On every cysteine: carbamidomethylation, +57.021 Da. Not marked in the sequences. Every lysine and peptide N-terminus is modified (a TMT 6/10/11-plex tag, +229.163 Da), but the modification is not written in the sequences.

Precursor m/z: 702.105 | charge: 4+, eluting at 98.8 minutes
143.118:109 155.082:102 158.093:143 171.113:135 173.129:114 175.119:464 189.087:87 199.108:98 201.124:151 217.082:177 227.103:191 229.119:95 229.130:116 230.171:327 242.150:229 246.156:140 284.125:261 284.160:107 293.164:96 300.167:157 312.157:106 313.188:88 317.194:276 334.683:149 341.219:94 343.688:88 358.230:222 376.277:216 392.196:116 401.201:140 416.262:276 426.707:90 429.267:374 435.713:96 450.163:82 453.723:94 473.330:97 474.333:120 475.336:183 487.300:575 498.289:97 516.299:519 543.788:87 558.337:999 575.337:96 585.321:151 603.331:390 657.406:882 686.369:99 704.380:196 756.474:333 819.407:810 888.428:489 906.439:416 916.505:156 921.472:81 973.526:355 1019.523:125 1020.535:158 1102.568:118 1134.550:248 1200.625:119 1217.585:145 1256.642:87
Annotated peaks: 175.12 y1+ | 246.16 y2+ | 317.19 y3+ | 416.26 y4+ | 487.30 y5+ | 558.34 y6+ | 657.41 y7+ | 756.47 y8+ | 916.51 y9+ | 973.53 y10+ | 1102.57 y11+ | 1256.64 y13+ | 358.23 b2+ | 429.27 b3+ | 516.30 b4+ | 603.33 b5+ | 704.38 b6+ | 819.41 b7+ | 906.44 b8+ | 1019.52 b9+ | 1134.55 b10+ | 158.09 y1-NH3+ | 229.13 y2-NH3+ | 300.17 y3-NH3+ | 498.29 b4-H2O+ | 585.32 b5-H2O+ | 686.37 b6-H2O+ | 888.43 b8-H2O+ | 1217.59 b11-H2O+ | 575.34 a5+ | 143.12 internal VA-CO | 155.08 internal GP | 171.11 internal VA | 173.13 internal SL-CO | 189.09 internal ST | 199.11 internal PE-CO | 201.12 internal SL | 217.08 internal TD | 227.10 internal PE | 229.12 internal LD | 242.15 internal VAA | 284.13 internal GPE | 313.19 internal AAVA | 341.22 internal VVAA | 230.17 whole tag | 1020.54 b9+ iso1
Sequences that fit:
#1 GAASSTDSLDTLSNGPEGCVVAAVAAR (confidence 99%)
Formula: C112[13C]4H194N33[15N]O44S
Calculated monoisotopic mass: 2804.3813 Da
Share of listed intensity explained: 85%
Bond coverage: 21 of 26
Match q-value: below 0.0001
From protein: Neurofilament heavy polypeptide (Nefh, P19246)
Protein positions: 67-93
Order not shown by the fragments: G1-A2, T11-N14, G15-P16

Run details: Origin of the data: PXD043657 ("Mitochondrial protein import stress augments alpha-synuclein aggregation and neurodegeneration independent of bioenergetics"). In terms of species, the sample is from Mus musculus. Conditions of this sample: material: spinal cord, Triton X-100 insoluble fraction; extract: 0.5% Triton X-100 insoluble fraction. Cleavage enzyme: trypsin. Instrument for these spectra: Orbitrap Fusion Lumos.